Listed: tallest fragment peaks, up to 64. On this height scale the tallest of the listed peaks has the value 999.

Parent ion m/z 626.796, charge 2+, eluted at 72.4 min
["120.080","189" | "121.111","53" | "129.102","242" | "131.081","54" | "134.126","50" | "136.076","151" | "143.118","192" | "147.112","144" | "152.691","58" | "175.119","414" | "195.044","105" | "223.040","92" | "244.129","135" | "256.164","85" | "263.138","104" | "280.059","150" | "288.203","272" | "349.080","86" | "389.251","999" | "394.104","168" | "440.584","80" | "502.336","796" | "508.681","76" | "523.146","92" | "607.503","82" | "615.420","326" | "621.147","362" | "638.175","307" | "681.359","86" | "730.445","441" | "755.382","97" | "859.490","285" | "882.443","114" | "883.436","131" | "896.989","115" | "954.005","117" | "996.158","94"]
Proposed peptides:
1) C(+47.98)AGNEDIITLR: highly likely
Mods: trioxidation on C1 | Calculated mass: 1251.5765 Da | Backbone bonds with an ion: 9 of 10 | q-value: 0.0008 | Precursor neutral mass: 1251.577 Da | Order taken from the database: C1-A2
Fragment annotation: 175.12 (y_1); 288.20 (y_2); 389.25 (y_3); 502.34 (y_4); 615.42 (y_5); 730.45 (y_6); 859.49 (y_7); 223.04 (b_2); 280.06 (b_3); 394.10 (b_4); 523.15 (b_5); 638.18 (b_6); 621.15 (b_6-17); 195.04 (a_2)

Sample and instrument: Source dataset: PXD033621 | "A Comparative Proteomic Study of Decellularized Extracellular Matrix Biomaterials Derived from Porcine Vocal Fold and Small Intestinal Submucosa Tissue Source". The sample under study is from Sus scrofa. enzyme=trypsin. These spectra were measured on Orbitrap Fusion.